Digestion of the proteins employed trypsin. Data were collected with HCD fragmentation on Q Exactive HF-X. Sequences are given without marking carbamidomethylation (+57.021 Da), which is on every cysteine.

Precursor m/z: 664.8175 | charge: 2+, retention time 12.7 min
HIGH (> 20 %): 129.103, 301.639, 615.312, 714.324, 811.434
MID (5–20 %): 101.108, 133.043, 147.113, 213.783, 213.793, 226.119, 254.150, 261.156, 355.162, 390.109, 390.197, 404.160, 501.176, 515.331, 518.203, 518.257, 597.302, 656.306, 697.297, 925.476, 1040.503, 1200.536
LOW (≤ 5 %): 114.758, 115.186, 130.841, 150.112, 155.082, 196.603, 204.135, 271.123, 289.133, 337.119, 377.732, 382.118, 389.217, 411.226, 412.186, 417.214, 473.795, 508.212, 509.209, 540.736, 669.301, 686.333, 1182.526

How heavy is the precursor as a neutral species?
The value is 1327.620 Da, the product of (m/z − 1.00728) and 2.

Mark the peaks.
- y1 +K, 147.113
- y2 +G, 204.135
- y3 +G, 261.156
- y4 +E, 390.197
- y5 +Q, 518.257
- y6 +P, 615.312
- y8 +PV, 811.434
- y9 +N, 925.476
- y10 +D, 1040.503
- y11 +C, 1200.536
- b2 +KC, 289.133
- b3 +D, 404.160
- b4 +N, 518.203
- b6 +PV, 714.324
- b11, 1182.526
- y1-H2O, 129.103
- y6-H2O, 597.302
- b2-H2O, 271.123
- b4-NH3, 501.176
- b6-NH3, 697.297
- a1, 101.108
- a6, 686.333
- prec-NH3++, 656.306
- PQ internal, 226.119
- PQE internal, 355.162
- CDN internal, 390.109
- PQEG internal, 412.186
- Imm-C(cam), 133.043

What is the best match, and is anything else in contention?
KCDNPVPQEGGK
Confidence: 0.99
Lower-ranked matches: none

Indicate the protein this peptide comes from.
EGF-like domain-containing protein (XELAEV_18008343mg, A0A974E3H3), residues 162 to 173.

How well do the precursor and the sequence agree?
+1.1 ppm, based on a calculated m/z of 664.8168.

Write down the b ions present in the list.
b2, b3, b4, b6 and b11.